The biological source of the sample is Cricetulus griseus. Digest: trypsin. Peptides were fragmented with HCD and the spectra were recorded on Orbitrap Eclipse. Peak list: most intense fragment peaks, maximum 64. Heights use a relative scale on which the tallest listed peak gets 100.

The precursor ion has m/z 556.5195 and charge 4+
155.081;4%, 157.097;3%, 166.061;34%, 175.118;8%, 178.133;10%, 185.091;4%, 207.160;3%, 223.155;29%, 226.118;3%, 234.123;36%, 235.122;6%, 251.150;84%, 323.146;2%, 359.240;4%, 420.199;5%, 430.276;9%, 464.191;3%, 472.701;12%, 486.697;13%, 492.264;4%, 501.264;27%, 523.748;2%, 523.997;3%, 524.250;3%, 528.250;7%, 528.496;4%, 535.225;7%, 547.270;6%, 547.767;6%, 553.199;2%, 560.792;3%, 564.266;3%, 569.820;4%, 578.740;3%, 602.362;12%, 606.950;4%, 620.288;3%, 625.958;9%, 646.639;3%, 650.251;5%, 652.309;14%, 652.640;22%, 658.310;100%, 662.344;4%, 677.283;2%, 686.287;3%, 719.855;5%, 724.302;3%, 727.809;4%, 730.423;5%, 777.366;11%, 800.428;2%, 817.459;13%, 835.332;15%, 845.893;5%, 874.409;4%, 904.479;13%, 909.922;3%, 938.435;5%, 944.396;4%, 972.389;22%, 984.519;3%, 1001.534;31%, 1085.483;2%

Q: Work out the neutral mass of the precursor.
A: Mass (neutral) 2222.049 Da, computed as (m/z − 1.00728) × 4.

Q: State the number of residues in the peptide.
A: 22 residues in total.

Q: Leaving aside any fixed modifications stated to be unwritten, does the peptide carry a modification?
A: None to report.

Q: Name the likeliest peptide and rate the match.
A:
1. LHPGAGHDDGQHPSSQTAAALR (prob. 0.99)

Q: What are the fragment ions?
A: 155.081 -> internal PG, 157.097 -> internal PS-CO, 175.118 -> y1, 185.091 -> internal PS, 223.155 -> a2, 226.118 -> internal PGA, 251.150 -> b2, 323.146 -> internal GQH, 359.240 -> y3, 420.199 -> internal GQHP, 430.276 -> y4, 492.264 -> y10-H2O 2+, 501.264 -> y10 2+, 528.250 -> y21 4+, 528.496 -> y21 4+ 13C, 535.225 -> internal PGAGHD, 560.792 -> y11-H2O 2+, 564.266 -> y16 3+, 602.362 -> y6, 606.950 -> y18 3+, 625.958 -> y19 3+, 658.310 -> y20 3+, 662.344 -> y13 2+, 719.855 -> y14 2+, 730.423 -> y7, 777.366 -> y15 2+, 800.428 -> y8-NH3, 817.459 -> y8, 845.893 -> y16 2+, 874.409 -> y17 2+, 904.479 -> y9, 909.922 -> y18 2+, 938.435 -> y19 2+, 984.519 -> y10-NH3, 1001.534 -> y10, 1085.483 -> b11